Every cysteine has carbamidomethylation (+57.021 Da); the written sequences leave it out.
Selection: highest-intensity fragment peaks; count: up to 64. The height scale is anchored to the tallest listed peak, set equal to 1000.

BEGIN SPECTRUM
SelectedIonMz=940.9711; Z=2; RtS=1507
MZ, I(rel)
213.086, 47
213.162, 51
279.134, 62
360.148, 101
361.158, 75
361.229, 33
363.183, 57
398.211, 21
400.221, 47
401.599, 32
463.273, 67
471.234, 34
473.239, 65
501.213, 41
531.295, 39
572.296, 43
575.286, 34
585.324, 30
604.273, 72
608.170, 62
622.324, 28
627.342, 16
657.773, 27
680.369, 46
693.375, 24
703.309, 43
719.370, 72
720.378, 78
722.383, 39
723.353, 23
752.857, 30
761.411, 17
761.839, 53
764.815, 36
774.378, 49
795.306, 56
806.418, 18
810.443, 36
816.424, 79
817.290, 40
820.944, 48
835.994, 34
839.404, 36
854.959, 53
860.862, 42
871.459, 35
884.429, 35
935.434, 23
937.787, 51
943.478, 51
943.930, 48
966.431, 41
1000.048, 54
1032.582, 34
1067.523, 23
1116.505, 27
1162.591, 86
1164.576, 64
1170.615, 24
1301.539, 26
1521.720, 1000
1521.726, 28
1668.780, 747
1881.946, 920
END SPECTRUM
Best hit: LVFPDFPSLCEGLASTK, 90%
Chemical formula: C86H133N19O26S | Calculated mass: 1879.9390 Da | Precursor error: -6.0 ppm | Protein match: Glycosyltransferase family 1 protein (Amuc_2085, B2UPL6) | Residues: 195-211 | Protein's organism: Akkermansia muciniphila | Observed mass: 1879.928 Da
What each peak is: y_14 1521.726, y_15 1668.780, y_16++ 884.429, b_2 213.162, b_5 572.296, b_6 719.370, b_7 816.424, y_14-NH3++ 752.857

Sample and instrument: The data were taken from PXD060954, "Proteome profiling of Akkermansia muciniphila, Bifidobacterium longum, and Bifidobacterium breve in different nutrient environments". The analysed material came from Akkermansia muciniphila ATCC BAA-835. Sample conditions: strain: ATCC BAA-835; treatment: monoculture; medium: BHI base medium; material: cell pellet; time: 24 h. Cleaved with trypsin. For these measurements the instrument was timsTOF Pro.